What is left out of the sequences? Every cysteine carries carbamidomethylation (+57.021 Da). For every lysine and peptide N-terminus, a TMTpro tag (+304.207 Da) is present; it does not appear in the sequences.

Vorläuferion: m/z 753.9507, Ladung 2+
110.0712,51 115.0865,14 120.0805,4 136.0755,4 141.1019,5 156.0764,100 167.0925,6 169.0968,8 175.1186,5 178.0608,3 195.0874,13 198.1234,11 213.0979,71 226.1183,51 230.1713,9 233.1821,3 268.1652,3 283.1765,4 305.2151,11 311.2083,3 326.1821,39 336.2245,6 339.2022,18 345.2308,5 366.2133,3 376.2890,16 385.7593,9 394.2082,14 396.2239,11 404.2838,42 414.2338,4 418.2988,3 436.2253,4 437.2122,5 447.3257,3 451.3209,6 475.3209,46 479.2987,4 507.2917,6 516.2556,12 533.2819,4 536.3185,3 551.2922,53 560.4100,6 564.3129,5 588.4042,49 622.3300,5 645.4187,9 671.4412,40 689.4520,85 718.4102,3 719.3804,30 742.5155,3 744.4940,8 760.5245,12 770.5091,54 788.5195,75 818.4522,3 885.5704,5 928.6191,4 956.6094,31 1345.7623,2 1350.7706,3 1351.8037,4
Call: VAITVPAPQLGH - confident, 99%
Modifications: only the fixed ones | Monoisotopic mass: 1505.8891 Da | Specificity: one end was not made by the enzyme | Order not fixed by the main ion series: P8-Q9
Fragment annotation:
imm H 110.0712
internal PA-28 141.1019
y1 156.0764
internal PA 169.0968
y2-18 195.0874
internal PQ-28 198.1234
y2 213.0979
internal PQ 226.1183
internal VPA 268.1652
intact tag 305.2151
y3 326.1821
internal PQL 339.2022
a1 376.2890
internal PAPQ 394.2082
internal PQLG 396.2239
b1 404.2838
y4-17 437.2122
a2 447.3257
b2 475.3209
internal PAPQL 507.2917
y5 551.2922
a3 560.4100
internal PAPQLG 564.3129
b3 588.4042
y6 622.3300
b4-18 671.4412
b4 689.4520
y7 719.3804
a5 760.5245
b5-18 770.5091
b5 788.5195
y8 818.4522
b6 885.5704
a7 928.6191
b7 956.6094

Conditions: The specimen is from Homo sapiens. Sample details: material: cells. Enzyme: trypsin. Peptide fragmentation: HCD.